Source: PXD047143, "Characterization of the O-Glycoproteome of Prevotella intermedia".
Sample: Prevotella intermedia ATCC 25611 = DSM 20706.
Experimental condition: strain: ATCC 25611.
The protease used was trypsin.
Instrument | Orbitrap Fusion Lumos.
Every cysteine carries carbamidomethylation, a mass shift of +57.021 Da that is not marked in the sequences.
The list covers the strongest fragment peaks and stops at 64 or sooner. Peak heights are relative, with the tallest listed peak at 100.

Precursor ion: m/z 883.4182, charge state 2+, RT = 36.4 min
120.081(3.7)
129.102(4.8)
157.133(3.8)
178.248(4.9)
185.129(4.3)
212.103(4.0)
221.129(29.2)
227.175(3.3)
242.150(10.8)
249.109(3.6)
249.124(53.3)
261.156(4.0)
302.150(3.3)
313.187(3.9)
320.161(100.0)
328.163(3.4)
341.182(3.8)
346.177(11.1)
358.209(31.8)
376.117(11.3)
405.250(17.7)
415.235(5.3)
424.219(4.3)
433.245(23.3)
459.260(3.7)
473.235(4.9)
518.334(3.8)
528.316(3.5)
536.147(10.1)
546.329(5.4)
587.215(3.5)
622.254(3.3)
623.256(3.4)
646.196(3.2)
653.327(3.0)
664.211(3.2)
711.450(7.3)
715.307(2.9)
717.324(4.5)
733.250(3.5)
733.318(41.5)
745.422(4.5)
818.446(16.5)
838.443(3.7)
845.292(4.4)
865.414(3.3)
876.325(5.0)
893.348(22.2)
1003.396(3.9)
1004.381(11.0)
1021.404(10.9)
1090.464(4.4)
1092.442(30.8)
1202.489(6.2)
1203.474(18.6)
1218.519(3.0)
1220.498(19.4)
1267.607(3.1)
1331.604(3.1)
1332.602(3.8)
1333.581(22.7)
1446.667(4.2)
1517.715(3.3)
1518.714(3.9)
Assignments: y2 261.156; y3 358.209; y4 473.235; y6 733.318; y7 893.348; y8 1021.404; y9 1092.442; y10 1220.498; y11 1333.581; y12 1446.667; y13 1517.715; b2 249.124; b3 320.161; b4 433.245; b5 546.329; b7 745.422; y1-H2O 129.102; y3-NH3 341.182; y6-H2O 715.307; y7-NH3 876.325; y8-H2O 1003.396; y8-NH3 1004.381; y10-H2O 1202.489; y10-NH3 1203.474; b3-H2O 302.150; b4-H2O 415.235; b5-H2O 528.316; a2 221.129; a4 405.250; a5 518.334; AI-CO internal 157.133; AI internal 185.129; PN internal 212.103; II internal 227.175; IQ internal 242.150; IQA internal 313.187; QAQ internal 328.163; P[Oxidation]M[Oxidation]D internal 376.117; CP[Oxidation]M[Oxidation]D internal 536.147; P[Oxidation]M[Oxidation]DPN internal 587.215; F immonium 120.081; y13 isotope 1518.714
Match: TFAIIQAQCP[Oxidation]M[Oxidation]DPNK, fairly confident, 90%
Monoisotopic mass: 1764.8175 Da
Cleavages seen: 11 of 14
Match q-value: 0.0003
Observed mass: 1764.822 Da
Stretches of unproven order: T1-F2, P10-M11, N14-K15